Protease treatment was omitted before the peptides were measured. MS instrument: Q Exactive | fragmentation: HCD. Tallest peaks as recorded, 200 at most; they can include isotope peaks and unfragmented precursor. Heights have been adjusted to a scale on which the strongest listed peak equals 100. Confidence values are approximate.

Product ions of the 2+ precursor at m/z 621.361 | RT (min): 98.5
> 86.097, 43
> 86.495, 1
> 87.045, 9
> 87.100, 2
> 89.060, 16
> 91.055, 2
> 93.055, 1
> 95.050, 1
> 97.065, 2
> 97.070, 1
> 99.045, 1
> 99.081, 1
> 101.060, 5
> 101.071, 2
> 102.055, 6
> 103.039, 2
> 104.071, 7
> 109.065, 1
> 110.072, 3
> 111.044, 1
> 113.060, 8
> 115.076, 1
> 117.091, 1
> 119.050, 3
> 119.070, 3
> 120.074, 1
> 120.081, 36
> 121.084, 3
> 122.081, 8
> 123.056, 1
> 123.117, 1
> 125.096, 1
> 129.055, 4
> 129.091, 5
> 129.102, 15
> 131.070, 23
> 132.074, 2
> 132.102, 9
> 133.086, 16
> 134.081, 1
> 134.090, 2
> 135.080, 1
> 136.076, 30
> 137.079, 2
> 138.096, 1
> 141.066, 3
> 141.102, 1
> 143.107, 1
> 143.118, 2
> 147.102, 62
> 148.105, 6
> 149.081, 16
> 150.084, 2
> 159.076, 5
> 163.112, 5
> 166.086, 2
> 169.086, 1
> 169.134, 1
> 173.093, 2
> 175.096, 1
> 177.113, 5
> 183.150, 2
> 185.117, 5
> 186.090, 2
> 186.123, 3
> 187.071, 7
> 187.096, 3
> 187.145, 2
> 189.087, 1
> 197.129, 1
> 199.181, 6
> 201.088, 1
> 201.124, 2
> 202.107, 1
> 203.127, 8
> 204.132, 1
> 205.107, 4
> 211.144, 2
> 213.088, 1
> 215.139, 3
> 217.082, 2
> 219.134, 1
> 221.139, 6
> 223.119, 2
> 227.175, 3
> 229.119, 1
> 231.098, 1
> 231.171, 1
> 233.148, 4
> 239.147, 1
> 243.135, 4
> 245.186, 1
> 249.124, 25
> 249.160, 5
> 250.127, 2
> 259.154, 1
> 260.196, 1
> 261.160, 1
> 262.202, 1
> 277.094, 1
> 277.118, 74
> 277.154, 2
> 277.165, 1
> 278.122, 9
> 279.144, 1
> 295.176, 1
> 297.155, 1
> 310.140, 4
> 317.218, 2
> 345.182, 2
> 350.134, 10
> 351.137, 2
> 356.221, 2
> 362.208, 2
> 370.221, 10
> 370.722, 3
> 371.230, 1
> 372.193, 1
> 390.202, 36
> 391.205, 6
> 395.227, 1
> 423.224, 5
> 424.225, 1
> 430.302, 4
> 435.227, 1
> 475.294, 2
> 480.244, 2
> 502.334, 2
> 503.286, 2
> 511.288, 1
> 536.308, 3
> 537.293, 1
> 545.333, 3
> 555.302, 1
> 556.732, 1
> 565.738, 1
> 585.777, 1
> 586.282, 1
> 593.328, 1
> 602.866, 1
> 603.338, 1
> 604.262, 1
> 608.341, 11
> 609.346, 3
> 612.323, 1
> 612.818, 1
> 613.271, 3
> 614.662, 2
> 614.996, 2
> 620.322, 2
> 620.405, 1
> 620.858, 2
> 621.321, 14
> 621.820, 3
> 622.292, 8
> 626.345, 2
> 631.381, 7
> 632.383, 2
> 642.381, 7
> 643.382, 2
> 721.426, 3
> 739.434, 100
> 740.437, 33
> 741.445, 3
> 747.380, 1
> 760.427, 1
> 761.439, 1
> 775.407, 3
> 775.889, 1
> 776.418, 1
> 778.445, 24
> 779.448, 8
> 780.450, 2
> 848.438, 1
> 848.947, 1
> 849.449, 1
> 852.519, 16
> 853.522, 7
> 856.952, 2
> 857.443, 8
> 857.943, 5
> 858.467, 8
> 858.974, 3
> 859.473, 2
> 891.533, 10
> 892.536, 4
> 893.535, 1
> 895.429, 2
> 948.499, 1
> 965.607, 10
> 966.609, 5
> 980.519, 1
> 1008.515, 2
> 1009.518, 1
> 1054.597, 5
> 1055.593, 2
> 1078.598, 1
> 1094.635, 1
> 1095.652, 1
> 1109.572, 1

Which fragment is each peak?
- 86.097: immonium L/I
- 87.100: immonium L/I iso1
- 102.055: immonium E
- 120.081: immonium F
- 121.084: immonium F iso1
- 132.102: y1+
- 183.150: LP-CO internal
- 186.123: GK internal
- 199.181: IL-CO internal
- 201.124: DI-CO internal
- 211.144: LP internal
- 213.088: PD internal
- 215.139: EI-CO internal
- 227.175: IL internal
- 229.119: DI internal
- 243.135: EI internal
- 249.124: a2+
- 250.127: a2+ iso1
- 260.196: y2+
- 277.118: b2+
- 278.122: b2+ iso1
- 310.140: PPD internal
- 317.218: y3+
- 356.221: EIL internal
- 362.208: a3+
- 370.221: y7++
- 370.722: y7++ iso1
- 372.193: b3-H2O+
- 390.202: b3+
- 391.205: b3+ iso1
- 423.224: LPPD internal
- 424.225: LPPD internal iso1
- 430.302: y4+
- 475.294: a4+
- 480.244: PPDIG internal
- 503.286: b4+
- 511.288: PDIGK internal
- 545.333: y5+
- 608.341: PPDIGK internal
- 609.346: PPDIGK internal iso1
- 642.381: y6+
- 643.382: y6+ iso1
- 721.426: y7-H2O+
- 739.434: y7+
- 740.437: y7+ iso1
- 741.445: y7+ iso2
- 852.519: y8+
- 853.522: y8+ iso1
- 965.607: y9+
- 966.609: y9+ iso1

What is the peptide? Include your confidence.
1. FEILPPDIGKL [99%]

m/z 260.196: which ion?
m/z 260.196: y2+, the last 2 residues (KL), charge 1+.

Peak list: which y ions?
y1, y2, y3, y4, y5, y6, y7, y8 and y9.